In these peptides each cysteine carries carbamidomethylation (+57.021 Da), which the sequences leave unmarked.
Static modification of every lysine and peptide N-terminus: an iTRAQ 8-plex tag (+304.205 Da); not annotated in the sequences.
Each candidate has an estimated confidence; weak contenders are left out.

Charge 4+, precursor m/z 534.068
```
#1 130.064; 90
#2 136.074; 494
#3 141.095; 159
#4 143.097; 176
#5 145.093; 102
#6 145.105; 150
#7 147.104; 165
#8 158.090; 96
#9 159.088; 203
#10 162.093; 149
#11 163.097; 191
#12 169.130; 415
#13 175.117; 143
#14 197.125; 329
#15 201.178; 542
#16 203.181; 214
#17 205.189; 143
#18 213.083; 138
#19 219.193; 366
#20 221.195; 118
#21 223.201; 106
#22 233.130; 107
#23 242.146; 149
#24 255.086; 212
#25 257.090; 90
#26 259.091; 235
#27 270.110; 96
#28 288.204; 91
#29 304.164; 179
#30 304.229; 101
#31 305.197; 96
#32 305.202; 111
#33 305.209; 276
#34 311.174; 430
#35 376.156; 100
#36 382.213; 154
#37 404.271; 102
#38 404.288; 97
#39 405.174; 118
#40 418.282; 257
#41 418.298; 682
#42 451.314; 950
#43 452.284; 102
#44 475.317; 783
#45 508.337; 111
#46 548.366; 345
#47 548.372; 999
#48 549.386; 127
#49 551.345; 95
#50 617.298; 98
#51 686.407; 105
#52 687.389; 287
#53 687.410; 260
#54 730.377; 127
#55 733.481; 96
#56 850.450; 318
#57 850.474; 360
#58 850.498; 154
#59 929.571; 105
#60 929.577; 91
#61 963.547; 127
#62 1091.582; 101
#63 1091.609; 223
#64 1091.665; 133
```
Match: LGPN(deam)YLQIPVNAPK
Chance of being right: 70%
Runners-up: LGPN(deam)YLQLPVNAPK 30%
Annotation (best match):
y1 +K: 451.31
y2 +P: 548.37
y6: 929.57
b1 +L: 418.30
b2 +G: 475.32
b4 +PN(deam): 687.39
b5 +Y: 850.45
b6 +L: 963.55
b7 +Q: 1091.61
int. GPN(deam): 270.11
int. LQIP: 452.28
int. PN(deam)YLQI: 730.38
Y immonium: 136.07

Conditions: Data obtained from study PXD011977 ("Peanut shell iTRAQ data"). The biological source of the sample is Arachis hypogaea. Experimental condition: run type: fraction series; material: shell; extract: high-pH reversed-phase peptide fraction; itraq channels: mixed treatment conditions. Peptides were produced with trypsin as the protease. Tandem mass spectra were obtained on TripleTOF 5600.